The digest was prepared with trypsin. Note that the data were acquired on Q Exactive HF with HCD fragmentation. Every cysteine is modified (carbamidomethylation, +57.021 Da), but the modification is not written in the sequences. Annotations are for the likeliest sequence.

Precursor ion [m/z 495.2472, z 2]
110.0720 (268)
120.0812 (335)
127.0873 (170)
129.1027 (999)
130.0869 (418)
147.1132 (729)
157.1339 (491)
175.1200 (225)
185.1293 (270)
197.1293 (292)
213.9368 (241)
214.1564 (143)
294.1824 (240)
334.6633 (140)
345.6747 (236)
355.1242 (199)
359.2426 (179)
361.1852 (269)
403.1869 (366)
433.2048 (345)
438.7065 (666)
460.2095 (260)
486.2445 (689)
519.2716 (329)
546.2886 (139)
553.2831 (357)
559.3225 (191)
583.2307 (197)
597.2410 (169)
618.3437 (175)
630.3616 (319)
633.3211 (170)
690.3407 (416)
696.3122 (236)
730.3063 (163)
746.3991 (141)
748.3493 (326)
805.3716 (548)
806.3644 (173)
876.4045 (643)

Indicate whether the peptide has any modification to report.
No reportable modification.

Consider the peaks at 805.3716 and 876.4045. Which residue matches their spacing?
The gap equals 71.0329 and corresponds to alanine (A), which has a residue mass of 71.0371.

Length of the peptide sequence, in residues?
8 amino acid residues.

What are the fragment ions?
y1-H2O	129.10
y1	147.11
precursor-H2O^2	486.24
y7^2	438.71
y7	876.40
y6	805.37
a2	157.13
y1-NH3	130.09
y5	690.34
y6^2	403.19
y4	553.28
imm F	120.08
b2	185.13
imm H	110.07
y2	294.18
y5^2	345.67
b6	696.31
b5	597.24

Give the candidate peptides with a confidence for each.
  IADHCVFK (confidence 0.99)

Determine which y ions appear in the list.
y1, y2, y4, y5, y6 and y7.